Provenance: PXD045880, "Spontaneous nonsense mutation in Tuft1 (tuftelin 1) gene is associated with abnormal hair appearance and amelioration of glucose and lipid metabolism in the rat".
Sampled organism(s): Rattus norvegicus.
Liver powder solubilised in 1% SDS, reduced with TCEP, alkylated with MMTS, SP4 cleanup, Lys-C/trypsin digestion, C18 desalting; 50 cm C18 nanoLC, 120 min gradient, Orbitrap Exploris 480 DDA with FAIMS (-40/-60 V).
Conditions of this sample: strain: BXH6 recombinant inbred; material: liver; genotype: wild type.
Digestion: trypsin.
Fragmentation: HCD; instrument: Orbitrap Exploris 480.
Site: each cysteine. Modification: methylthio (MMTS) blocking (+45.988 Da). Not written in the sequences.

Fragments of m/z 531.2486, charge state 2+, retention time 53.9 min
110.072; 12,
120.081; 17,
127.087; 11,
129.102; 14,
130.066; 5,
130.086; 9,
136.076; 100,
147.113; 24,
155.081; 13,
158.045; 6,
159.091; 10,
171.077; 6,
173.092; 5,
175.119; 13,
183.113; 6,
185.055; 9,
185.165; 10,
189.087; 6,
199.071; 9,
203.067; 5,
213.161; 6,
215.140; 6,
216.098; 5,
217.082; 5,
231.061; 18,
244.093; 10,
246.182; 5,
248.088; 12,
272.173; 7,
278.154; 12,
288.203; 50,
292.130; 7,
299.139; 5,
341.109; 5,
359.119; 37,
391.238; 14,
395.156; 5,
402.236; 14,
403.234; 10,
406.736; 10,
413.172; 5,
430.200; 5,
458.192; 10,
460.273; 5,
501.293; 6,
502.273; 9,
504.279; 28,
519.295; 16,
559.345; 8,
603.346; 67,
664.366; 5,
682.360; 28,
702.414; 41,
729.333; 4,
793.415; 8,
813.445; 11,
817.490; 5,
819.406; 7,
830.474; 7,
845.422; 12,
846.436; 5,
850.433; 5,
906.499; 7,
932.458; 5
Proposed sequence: ESYYQLMK (confidence 0.90)
PTMs: none | Theoretical neutral mass: 1060.4899 Da | Mass error: -6.9 ppm | Bond coverage: 7 of 7 | Observed mass: 1060.483 Da
Fragment matches:
136.076,imm(Y)
682.360,y5+
147.113,y1+
519.295,y4+
391.238,y3+
129.102,y1-H2O+
845.422,y6+
278.154,y2+
130.086,y1-NH3+
199.071,b2-H2O+
502.273,y4-NH3+
189.087,a2+
932.458,y7+
217.082,b2+
Probably mixed in: GPLEYVPSAK [z=2] - b2+ 155.081, y4+ 402.236, y6+ 664.366, y7+ 793.415, y8+ 906.499